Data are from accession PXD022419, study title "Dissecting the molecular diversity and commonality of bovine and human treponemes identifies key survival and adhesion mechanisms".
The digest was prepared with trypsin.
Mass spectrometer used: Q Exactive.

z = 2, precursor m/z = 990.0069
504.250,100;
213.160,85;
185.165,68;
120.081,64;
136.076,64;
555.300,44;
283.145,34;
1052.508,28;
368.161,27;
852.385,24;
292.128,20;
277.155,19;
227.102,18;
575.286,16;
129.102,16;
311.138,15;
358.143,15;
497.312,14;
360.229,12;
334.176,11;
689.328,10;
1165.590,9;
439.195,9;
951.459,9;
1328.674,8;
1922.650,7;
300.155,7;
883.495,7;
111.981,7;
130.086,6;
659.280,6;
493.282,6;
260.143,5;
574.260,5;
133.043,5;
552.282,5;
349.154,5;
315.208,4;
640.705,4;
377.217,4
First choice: IVFYGAYITVYNAPEMK
Posterior probability: 99%
Next best: none found
Elemental formula: C95H139N19O25S; Theoretical neutral mass: 1977.9910 Da; Bond coverage: 10 of 16; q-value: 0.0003; Observed mass: 1977.999 Da; Residues the ladder does not order: I1-V2, Y4-A6, P14-K17
Peak assignments:
120.081  imm(F)
129.102  y1-H2O
130.086  y1-NH3
136.076  imm(Y)
185.165  a2
213.160  b2
227.102  internal PE
260.143  y2-H2O
277.155  internal YI
283.145  internal FY-CO
292.128  internal YGA
311.138  internal FY
349.154  internal YNA
358.143  internal PEM
360.229  b3
368.161  internal FYG
439.195  internal FYGA
504.250  y4
575.286  y5
689.328  y6
852.385  y7
951.459  y8
1052.508  y9
1165.590  y10
1328.674  y11